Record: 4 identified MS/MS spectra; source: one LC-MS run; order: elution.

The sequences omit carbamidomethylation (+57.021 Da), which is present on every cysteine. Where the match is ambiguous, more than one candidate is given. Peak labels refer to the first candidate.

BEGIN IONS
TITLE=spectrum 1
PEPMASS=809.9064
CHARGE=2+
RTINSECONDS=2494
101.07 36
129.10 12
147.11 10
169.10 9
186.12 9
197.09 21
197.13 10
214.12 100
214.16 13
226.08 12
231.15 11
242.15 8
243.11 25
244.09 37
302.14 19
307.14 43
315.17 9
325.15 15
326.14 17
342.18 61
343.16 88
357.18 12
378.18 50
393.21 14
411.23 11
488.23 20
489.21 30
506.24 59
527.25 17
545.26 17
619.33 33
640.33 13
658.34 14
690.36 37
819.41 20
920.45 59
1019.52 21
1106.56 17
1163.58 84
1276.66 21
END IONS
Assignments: 147.11 y1 +K | 307.14 y2 +C | 378.18 y3 +A | 506.24 y4 +Q | 619.33 y5 +I | 690.36 y6 +A | 819.41 y7 +E | 920.45 y8 +T | 1019.52 y9 +V | 1106.56 y10 +S | 1163.58 y11 +G | 1276.66 y12 +I | 214.12 b2 +VN | 343.16 b3 +Q(deam) | 129.10 y1-H2O | 488.23 y4-H2O | 489.21 y4-NH3 | 197.09 b2-NH3 | 325.15 b3-H2O | 326.14 b3-NH3 | 186.12 a2 | 315.17 a3 | 214.16 internal IQ-CO | 242.15 internal IQ | 244.09 internal NQ(deam) | 302.14 internal TEA | 357.18 internal NQ(deam)I | 101.07 Q immonium
Call: VNQ(deam)IGSVTEAIQACK (prob. 98%)
Chemical formula: C67H115N19O25S
Calculated monoisotopic mass: 1617.8032 Da
Share of listed intensity explained: 81%

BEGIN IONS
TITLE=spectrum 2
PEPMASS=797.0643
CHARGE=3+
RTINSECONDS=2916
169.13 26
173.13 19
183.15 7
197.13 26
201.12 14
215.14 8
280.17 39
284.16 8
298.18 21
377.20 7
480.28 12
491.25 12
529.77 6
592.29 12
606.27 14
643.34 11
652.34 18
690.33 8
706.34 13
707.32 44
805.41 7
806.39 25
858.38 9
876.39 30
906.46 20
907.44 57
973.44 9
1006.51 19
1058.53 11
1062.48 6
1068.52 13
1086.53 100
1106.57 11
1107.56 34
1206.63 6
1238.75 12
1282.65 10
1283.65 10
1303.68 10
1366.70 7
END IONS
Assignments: 377.20 y3 +TEK | 491.25 y4 +N | 606.27 y5 +N(deam) | 707.32 y6 +T | 806.39 y7 +V | 907.44 y8 +T | 1006.51 y9 +V | 1107.56 y10 +T | 1206.63 y11 +V | 1303.68 y12 +P | 652.34 y12 2+ | 690.33 b5 | 876.39 b7 +GE | 973.44 b8 +P | 1086.53 b9 +I | 592.29 b10 2+ +P | 1282.65 b11 +V | 643.34 y12-H2O 2+ | 858.38 b7-H2O | 1068.52 b9-H2O | 215.14 a2 | 1058.53 a9 | 169.13 internal PV-CO | 173.13 internal VT-CO | 197.13 internal PV | 201.12 internal VT | 280.17 internal PVT-H2O | 298.18 internal PVT | 1283.65 b11 iso1
Call: EIYFHGEPIPVTVTVTN(deam)NTEK (prob. 90%); EIYFHGEPIPVTVTVTNN(deam)TEK (prob. 10%)
Chemical formula: C108H165N25O36
Calculated monoisotopic mass: 2388.1849 Da
Share of listed intensity explained: 85%

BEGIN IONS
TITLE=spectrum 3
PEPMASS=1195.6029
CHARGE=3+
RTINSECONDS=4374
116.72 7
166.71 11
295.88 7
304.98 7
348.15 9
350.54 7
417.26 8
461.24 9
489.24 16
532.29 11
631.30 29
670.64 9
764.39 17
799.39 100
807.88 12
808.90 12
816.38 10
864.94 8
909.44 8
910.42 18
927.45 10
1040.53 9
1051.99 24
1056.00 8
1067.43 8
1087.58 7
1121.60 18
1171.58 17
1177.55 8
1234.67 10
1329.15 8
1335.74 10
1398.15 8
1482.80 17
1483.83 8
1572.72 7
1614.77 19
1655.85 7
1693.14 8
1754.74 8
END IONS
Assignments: 631.30 y6 | 799.39 y8 +PA | 927.45 y9 +Q | 1040.53 y10 +L | 1171.58 y11 +M | 1614.77 y15 | 807.88 y15 2+ | 1051.99 y19 2+ | 764.39 b7 | 1121.60 b10 +PFL | 1234.67 b11 +L | 1335.74 b12 +T | 1482.80 b13 +F | 909.44 y9-H2O | 910.42 y9-NH3 | 489.24 internal PDYL
Call: KLGSNTYPFLLTFPDYLPCSVMLQPAPQDSGK (prob. 90%)
Chemical formula: C164H250N38O48S2
Calculated monoisotopic mass: 3583.7731 Da
Share of listed intensity explained: 62%

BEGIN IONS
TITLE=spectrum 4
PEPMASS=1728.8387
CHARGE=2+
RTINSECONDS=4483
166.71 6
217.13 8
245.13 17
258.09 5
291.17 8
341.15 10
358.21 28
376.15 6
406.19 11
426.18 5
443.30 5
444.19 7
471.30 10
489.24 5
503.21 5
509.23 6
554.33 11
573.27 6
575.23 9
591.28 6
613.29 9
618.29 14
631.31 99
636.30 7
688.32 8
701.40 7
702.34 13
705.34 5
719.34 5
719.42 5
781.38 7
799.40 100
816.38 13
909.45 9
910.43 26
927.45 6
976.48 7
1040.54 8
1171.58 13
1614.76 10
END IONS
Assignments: 291.17 y3 +SGK | 406.19 y4 +D | 631.31 y6 +PQ | 702.34 y7 +A | 799.40 y8 +P | 927.45 y9 +Q | 1040.54 y10 +L | 1171.58 y11 +M | 1614.76 y15 | 636.30 b6 | 613.29 y6-H2O | 781.38 y8-H2O | 909.45 y9-H2O | 910.43 y9-NH3 | 618.29 b6-H2O | 976.48 b9-NH3 | 217.13 internal PF-CO | 245.13 internal PF | 258.09 internal PC | 341.15 internal PQD | 358.21 internal PFL | 376.15 internal PDY | 444.19 internal PCSV | 471.30 internal PFLL | 489.24 internal PDYL | 509.23 internal PAPQD | 575.23 internal PCSVM | 688.32 internal PCSVML | 719.42 internal PFLLTF
Call: LGSNTYPFLLTFPDYLPCSVMLQPAPQDSGK (prob. 90%)
Chemical formula: C158H238N36O47S2
Calculated monoisotopic mass: 3455.6782 Da
Share of listed intensity explained: 87%

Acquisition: In terms of species, the sample is from Homo sapiens. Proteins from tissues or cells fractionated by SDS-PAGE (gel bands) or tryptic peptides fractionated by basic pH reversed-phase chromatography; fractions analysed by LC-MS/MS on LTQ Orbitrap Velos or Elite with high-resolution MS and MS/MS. Conditions of this sample: clinical group: histologically normal; time: adult; material: retina; extract: SDS-PAGE gel protein fractionation; method: gel fractionation, LTQ Orbitrap Velos; fraction: 16. The digestion used trypsin. Peptide fragmentation: HCD.